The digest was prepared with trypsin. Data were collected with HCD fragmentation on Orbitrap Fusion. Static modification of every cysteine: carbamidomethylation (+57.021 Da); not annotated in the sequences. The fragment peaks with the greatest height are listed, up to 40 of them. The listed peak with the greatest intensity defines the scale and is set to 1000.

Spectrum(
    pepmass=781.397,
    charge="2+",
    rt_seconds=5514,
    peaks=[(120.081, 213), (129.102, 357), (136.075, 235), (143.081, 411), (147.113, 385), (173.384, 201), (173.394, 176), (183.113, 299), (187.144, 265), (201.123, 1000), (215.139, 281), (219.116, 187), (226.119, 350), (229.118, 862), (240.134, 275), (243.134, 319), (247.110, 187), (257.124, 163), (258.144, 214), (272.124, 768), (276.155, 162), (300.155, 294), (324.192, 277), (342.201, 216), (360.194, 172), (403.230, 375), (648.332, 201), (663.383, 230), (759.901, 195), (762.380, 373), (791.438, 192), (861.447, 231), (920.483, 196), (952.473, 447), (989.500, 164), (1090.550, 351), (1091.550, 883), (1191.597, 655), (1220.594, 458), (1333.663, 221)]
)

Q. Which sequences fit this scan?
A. EVLEGNEQFINAAK (near certain, 99%)

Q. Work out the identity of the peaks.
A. 120.081 imm F | 129.102 y(1)-H2O | 143.081 int(AA) | 147.113 y(1) | 201.123 a(2) | 215.139 int(LE-CO) | 229.118 b(2) | 243.134 int(LE) | 257.124 int(NAA) | 300.155 int(LEG) | 324.192 b(3)-H2O | 342.201 b(3) | 403.230 y(4) | 663.383 y(6) | 791.438 y(7) | 920.483 y(8) | 1091.550 y(10) | 1220.594 y(11) | 1333.663 y(12)